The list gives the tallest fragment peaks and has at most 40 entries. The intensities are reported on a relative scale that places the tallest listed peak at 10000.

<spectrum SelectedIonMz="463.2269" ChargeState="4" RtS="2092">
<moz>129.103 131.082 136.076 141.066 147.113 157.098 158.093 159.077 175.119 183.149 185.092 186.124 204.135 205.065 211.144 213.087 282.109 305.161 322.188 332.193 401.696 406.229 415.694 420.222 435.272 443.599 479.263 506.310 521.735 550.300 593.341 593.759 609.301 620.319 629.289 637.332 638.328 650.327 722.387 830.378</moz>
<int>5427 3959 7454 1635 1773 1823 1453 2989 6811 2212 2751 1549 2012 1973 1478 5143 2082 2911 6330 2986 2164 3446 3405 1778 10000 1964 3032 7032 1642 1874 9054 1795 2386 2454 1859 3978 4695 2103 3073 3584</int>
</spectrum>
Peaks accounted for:
175.119 y1
322.188 y2
435.272 y3
506.310 y4
593.341 y5
186.124 b2
830.378 b8
415.694 b8++
521.735 b10++
593.759 b12++
158.093 y1-NH3
305.161 y2-NH3
131.082 int(SA-CO)
141.066 int(SA-H2O)
159.077 int(SA)
185.092 int(PD-CO)
213.087 int(PD)
136.076 Y immonium
Interpretation: GKEGHSAYPDSGASAIFR
Posterior probability: 0.99
Elemental formula: C80H120N24O27; Mass error: +1.6 ppm; Bond coverage: 9 of 17; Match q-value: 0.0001; Precursor neutral mass: 1848.878 Da

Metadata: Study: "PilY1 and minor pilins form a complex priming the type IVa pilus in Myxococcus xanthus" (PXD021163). The sample was obtained from Myxococcus xanthus DK 1622. The enzyme used for digestion was trypsin. Measured on Q Exactive.